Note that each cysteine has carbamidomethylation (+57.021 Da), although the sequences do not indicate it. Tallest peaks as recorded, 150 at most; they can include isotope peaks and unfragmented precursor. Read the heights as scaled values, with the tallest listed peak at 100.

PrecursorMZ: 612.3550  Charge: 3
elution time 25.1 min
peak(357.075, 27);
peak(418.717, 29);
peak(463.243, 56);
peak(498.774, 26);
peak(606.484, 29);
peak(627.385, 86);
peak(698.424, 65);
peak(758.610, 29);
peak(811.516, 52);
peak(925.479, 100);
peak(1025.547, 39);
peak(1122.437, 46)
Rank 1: KGVDPAASQAVLAPTKPGK - 60%
Peak assignments: 418.717 -> b9-H2O 2+, 463.243 -> b10 2+, 627.385 -> y6, 698.424 -> y7, 925.479 -> b10

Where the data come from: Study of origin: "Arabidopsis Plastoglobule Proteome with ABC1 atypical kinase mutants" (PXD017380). organism=Arabidopsis thaliana. The study asks how loss of ABC1 atypical kinases changes the protein composition of chloroplast plastoglobules and thylakoids in Arabidopsis. Wild type and null mutants abc1k1, abc1k3 and abc1k6 were grown on soil, and plastoglobule and thylakoid proteins were separated on two gels (biological replicates). Each lane was cut into gel slices and analysed by label-free LC-MS/MS. Sample details: strain: Col-0; time: 2.5 weeks growth; medium: soil, 16 hour photoperiod. Proteins were cut into peptides with trypsin. Instrument = Q Exactive.